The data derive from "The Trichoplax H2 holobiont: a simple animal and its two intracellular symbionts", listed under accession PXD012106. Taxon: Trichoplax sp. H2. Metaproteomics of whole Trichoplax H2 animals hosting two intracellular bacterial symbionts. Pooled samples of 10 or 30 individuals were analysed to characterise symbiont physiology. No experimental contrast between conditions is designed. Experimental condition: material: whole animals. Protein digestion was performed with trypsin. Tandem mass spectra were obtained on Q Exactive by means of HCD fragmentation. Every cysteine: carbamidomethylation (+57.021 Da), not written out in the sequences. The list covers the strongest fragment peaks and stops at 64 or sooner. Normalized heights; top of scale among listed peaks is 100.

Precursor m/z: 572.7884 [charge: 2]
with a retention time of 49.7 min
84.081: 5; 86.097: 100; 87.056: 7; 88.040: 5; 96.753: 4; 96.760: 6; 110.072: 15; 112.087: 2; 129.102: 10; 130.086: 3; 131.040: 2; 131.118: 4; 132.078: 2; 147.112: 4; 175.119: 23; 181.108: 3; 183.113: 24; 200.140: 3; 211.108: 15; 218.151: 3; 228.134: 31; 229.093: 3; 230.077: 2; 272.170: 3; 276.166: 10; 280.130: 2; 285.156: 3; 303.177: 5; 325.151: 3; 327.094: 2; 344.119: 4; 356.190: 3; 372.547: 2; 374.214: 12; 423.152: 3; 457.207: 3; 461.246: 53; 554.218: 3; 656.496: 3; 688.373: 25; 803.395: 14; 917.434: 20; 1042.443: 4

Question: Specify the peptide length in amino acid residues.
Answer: 10 residues in total.

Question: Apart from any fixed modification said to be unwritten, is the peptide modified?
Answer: The answer is no.

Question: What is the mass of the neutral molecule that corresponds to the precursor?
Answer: A neutral mass of 1143.562 Da follows from (m/z − 1.00728) × 2.

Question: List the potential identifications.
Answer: LNNDNLSAQR (very strong, 99%)

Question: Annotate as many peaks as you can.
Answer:
- 175.119: y1
- 303.177: y2
- 374.214: y3
- 461.246: y4
- 688.373: y6
- 803.395: y7
- 228.134: b2
- 457.207: b4
- 211.108: b2-NH3
- 325.151: b3-NH3
- 554.218: b5-NH3
- 200.140: a2
- 229.093: NN internal
- 230.077: ND internal
- 344.119: NND internal
- 86.097: L/I immonium
- 87.056: N immonium
- 88.040: D immonium
- 112.087: R-NH3 immonium

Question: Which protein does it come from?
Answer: Uncharacterized protein (TRIADDRAFT_55084, B3RQR2, Trichoplax adhaerens), residues 63 to 72.

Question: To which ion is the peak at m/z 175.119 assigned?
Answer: Identity of m/z 175.119: y1 - the last residue (R), charge 1+.

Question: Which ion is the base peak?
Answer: Ion L/I immonium is the peak at m/z 86.097: the immonium ion of leucine or isoleucine.

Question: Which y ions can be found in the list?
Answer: y1, y2, y3, y4, y6 and y7.